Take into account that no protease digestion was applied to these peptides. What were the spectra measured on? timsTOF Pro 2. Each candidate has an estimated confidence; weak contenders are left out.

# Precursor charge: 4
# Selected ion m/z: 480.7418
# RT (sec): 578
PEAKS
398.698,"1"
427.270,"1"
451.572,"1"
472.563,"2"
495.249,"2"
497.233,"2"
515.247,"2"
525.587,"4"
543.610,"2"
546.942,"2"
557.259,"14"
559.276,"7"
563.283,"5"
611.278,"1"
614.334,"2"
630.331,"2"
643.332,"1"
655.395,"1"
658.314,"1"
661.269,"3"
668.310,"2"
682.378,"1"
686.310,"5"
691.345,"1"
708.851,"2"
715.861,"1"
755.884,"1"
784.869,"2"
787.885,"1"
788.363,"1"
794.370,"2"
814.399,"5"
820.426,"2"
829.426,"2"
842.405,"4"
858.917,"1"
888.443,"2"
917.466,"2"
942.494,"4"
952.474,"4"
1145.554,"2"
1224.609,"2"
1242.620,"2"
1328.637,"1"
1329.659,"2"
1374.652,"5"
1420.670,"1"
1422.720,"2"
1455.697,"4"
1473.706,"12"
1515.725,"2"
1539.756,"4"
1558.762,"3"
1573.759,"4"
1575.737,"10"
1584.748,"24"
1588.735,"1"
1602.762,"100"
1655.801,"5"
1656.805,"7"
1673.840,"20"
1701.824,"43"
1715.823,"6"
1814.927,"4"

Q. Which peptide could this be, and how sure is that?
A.
- IDRGDEKKGKDSSGEVLS [very strong]

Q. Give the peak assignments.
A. {"398.698": "b(7)-H2O++", "557.259": "b(5)", "658.314": "a(6)", "668.310": "b(6)-H2O", "686.310": "b(6)", "708.851": "b(13)++", "814.399": "b(7)", "842.405": "b(16)-H2O++", "942.494": "b(8)", "1224.609": "b(11)-H2O", "1242.620": "b(11)", "1329.659": "b(12)", "1455.697": "b(14)-H2O", "1473.706": "b(14)", "1584.748": "b(15)-H2O", "1602.762": "b(15)", "1673.840": "y(16)-H2O", "1701.824": "b(16)", "1814.927": "b(17)"}

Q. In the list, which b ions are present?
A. b5, b6, b7, b8, b11, b12, b13, b14, b15, b16 and b17.

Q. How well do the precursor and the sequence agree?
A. Calculation gives m/z 480.7472, hence an error of -11.2 ppm.

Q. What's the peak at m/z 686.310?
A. The signal at m/z 686.310 is annotated b(6): the first 6 residues (IDRGDE), charge 1+.